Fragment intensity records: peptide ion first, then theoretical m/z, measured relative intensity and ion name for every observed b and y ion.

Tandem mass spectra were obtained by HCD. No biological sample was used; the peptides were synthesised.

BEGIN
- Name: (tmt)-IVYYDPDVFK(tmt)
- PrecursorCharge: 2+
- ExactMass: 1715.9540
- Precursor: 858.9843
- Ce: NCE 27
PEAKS
343.254 ... 820 "b_1"
376.276 ... 300 "y_1"
417.750 ... 10 "y_5^2+"
442.323 ... 670 "b_2"
523.344 ... 220 "y_2"
605.386 ... 320 "b_3"
622.413 ... 470 "y_3"
737.440 ... 20 "y_4"
768.449 ... 150 "b_4"
834.492 ... 1000 "y_5"
883.476 ... 780 "b_5"
949.519 ... 90 "y_6"
1095.556 ... 90 "b_7"
1112.583 ... 70 "y_7"
1194.624 ... 20 "b_8"
1275.646 ... 30 "y_8"
END

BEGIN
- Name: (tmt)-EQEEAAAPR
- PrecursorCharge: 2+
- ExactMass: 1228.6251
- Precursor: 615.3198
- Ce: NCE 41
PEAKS
175.119 ... 438 "y_1"
272.172 ... 479 "y_2"
359.213 ... 406 "b_1"
485.283 ... 448 "y_5"
487.271 ... 281 "b_2"
614.326 ... 281 "y_6"
616.314 ... 542 "b_3"
743.368 ... 125 "y_7"
745.357 ... 948 "b_4"
816.394 ... 969 "b_5"
871.427 ... 323 "y_8"
887.431 ... 1000 "b_6"
958.468 ... 292 "b_7"
END

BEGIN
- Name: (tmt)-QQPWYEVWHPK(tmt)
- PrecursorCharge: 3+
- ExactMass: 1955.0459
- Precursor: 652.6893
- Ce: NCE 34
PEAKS
237.168 ... 20 "y_2^2+"
305.697 ... 120 "y_3^2+"
358.229 ... 40 "b_1"
376.276 ... 100 "y_1"
398.737 ... 20 "y_4^2+"
448.271 ... 20 "y_5^2+"
473.328 ... 1000 "y_2"
486.287 ... 180 "b_2"
610.387 ... 90 "y_3"
735.890 ... 10 "y_9^2+"
742.370 ... 20 "b_9^2+"
769.419 ... 90 "b_4"
796.467 ... 40 "y_4"
932.483 ... 40 "b_5"
1061.525 ... 110 "b_6"
1160.594 ... 110 "b_7"
1346.673 ... 40 "b_8"
END

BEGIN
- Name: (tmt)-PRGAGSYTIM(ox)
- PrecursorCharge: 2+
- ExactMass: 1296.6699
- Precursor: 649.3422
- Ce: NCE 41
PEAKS
166.053 ... 1000 "y_1"
279.137 ... 180 "y_2"
334.706 ... 20 "b_5^2+"
378.222 ... 200 "b_6^2+"
459.753 ... 320 "b_7^2+"
483.324 ... 100 "b_2"
510.277 ... 350 "b_8^2+"
566.819 ... 50 "b_9^2+"
611.383 ... 20 "b_4"
668.404 ... 70 "b_5"
755.436 ... 310 "b_6"
918.500 ... 310 "b_7"
1019.547 ... 260 "b_8"
END

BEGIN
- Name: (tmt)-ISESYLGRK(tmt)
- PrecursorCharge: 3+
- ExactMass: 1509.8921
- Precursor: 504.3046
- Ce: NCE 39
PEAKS
266.692 ... 27 "y_2^2+"
295.203 ... 80 "y_3^2+"
343.254 ... 360 "b_1"
351.745 ... 80 "y_4^2+"
376.276 ... 827 "y_1"
430.286 ... 187 "b_2"
433.276 ... 80 "y_5^2+"
476.793 ... 760 "y_6^2+"
541.314 ... 107 "y_7^2+"
559.329 ... 613 "b_3"
568.319 ... 200 "b_8^2+"
584.830 ... 813 "y_8^2+"
589.398 ... 67 "y_3"
646.361 ... 1000 "b_4"
702.482 ... 27 "y_4"
809.424 ... 547 "b_5"
865.546 ... 27 "y_5"
922.508 ... 67 "b_6"
952.578 ... 13 "y_6"
979.530 ... 53 "b_7"
1168.652 ... 80 "y_8"
END

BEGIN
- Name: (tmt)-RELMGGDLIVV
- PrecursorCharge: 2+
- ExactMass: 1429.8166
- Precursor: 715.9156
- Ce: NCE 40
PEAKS
118.086 ... 10 "y_1"
217.155 ... 50 "y_2"
386.271 ... 10 "b_1"
437.244 ... 10 "b_6^2+"
494.758 ... 1000 "b_7^2+"
515.314 ... 10 "b_2"
551.300 ... 150 "b_8^2+"
607.842 ... 40 "b_9^2+"
916.517 ... 20 "y_9"
988.508 ... 300 "b_7"
1101.592 ... 70 "b_8"
1214.677 ... 20 "b_9"
END

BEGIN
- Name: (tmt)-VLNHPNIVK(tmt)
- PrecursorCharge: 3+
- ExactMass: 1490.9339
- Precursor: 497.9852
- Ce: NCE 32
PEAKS
329.239 ... 100 "b_1"
347.216 ... 240 "b_4^2+"
351.739 ... 10 "y_4^2+"
376.276 ... 690 "y_1"
395.742 ... 20 "b_5^2+"
400.266 ... 710 "y_5^2+"
442.323 ... 130 "b_2"
452.764 ... 420 "b_6^2+"
468.795 ... 20 "y_6^2+"
475.344 ... 950 "y_2"
509.306 ... 150 "b_7^2+"
556.366 ... 920 "b_3"
558.840 ... 30 "b_8^2+"
582.359 ... 10 "y_8^2+"
588.428 ... 510 "y_3"
693.424 ... 1000 "b_4"
702.471 ... 430 "y_4"
799.524 ... 310 "y_5"
END

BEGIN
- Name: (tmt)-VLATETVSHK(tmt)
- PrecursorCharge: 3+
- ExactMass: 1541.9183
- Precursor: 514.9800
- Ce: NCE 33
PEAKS
257.171 ... 610 "y_2^2+"
300.687 ... 750 "y_3^2+"
329.239 ... 110 "b_1"
350.221 ... 130 "y_4^2+"
376.276 ... 820 "y_1"
400.745 ... 160 "y_5^2+"
442.323 ... 130 "b_2"
513.335 ... 760 "y_2"
584.332 ... 40 "b_9^2+"
600.367 ... 1000 "y_3"
614.407 ... 270 "b_4"
699.435 ... 170 "y_4"
743.450 ... 550 "b_5"
800.483 ... 170 "y_5"
844.498 ... 520 "b_6"
943.566 ... 120 "b_7"
1030.598 ... 180 "b_8"
END

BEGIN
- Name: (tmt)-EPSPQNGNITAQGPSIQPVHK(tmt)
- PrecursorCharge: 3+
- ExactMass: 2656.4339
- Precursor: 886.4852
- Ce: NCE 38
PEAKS
257.171 ... 190 "y_2^2+"
306.705 ... 20 "y_3^2+"
355.232 ... 90 "y_4^2+"
359.213 ... 330 "b_1"
376.276 ... 450 "y_1"
456.266 ... 50 "b_2"
513.335 ... 660 "y_2"
543.298 ... 560 "b_3"
567.845 ... 50 "y_8^2+"
596.356 ... 40 "y_9^2+"
612.403 ... 100 "y_3"
709.456 ... 1000 "y_4"
746.428 ... 10 "y_12^2+"
768.409 ... 270 "b_5"
837.514 ... 60 "y_5"
882.452 ... 110 "b_6"
939.473 ... 100 "b_7"
950.598 ... 40 "y_6"
1037.630 ... 30 "y_7"
1053.516 ... 310 "b_8"
1134.683 ... 100 "y_8"
1166.600 ... 110 "b_9"
1191.705 ... 110 "y_9"
1267.648 ... 80 "b_10"
1338.685 ... 50 "b_11"
1390.800 ... 30 "y_11"
1466.744 ... 40 "b_12"
1491.848 ... 30 "y_12"
1523.765 ... 20 "b_13"
END

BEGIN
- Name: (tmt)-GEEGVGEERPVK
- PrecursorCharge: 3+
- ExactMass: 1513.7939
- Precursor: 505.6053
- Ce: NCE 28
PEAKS
147.113 ... 170 "y_1"
250.171 ... 70 "y_4^2+"
314.692 ... 110 "y_5^2+"
407.725 ... 380 "y_7^2+"
416.234 ... 80 "b_2"
457.259 ... 70 "y_8^2+"
485.769 ... 60 "y_9^2+"
545.277 ... 110 "b_3"
550.291 ... 40 "y_10^2+"
586.791 ... 120 "b_9^2+"
602.298 ... 1000 "b_4"
628.378 ... 140 "y_5"
684.852 ... 490 "b_11^2+"
701.367 ... 200 "b_5"
757.420 ... 90 "y_6"
758.388 ... 90 "b_6"
814.442 ... 680 "y_7"
887.431 ... 60 "b_7"
END

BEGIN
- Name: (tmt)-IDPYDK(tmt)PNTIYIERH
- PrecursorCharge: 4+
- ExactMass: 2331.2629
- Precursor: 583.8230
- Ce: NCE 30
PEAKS
156.077 ... 40 "y_1"
277.656 ... 20 "y_4^2+"
312.178 ... 30 "y_2"
343.254 ... 20 "b_1"
359.188 ... 110 "y_5^2+"
415.730 ... 20 "y_6^2+"
441.220 ... 100 "y_3"
458.281 ... 230 "b_2"
466.253 ... 10 "y_7^2+"
523.275 ... 10 "y_8^2+"
554.305 ... 220 "y_4"
555.334 ... 160 "b_3"
571.801 ... 50 "y_9^2+"
595.845 ... 1000 "b_6^2+"
625.670 ... 20 "y_13^3+"
701.393 ... 110 "b_8^2+"
717.368 ... 570 "y_5"
726.405 ... 30 "b_14^3+"
750.430 ... 20 "y_10^2+"
751.916 ... 230 "b_9^2+"
807.944 ... 30 "y_11^2+"
808.458 ... 110 "b_10^2+"
830.452 ... 60 "y_6"
833.424 ... 60 "b_5"
889.990 ... 20 "b_11^2+"
931.500 ... 20 "y_7"
1045.542 ... 20 "y_8"
1142.595 ... 20 "y_9"
END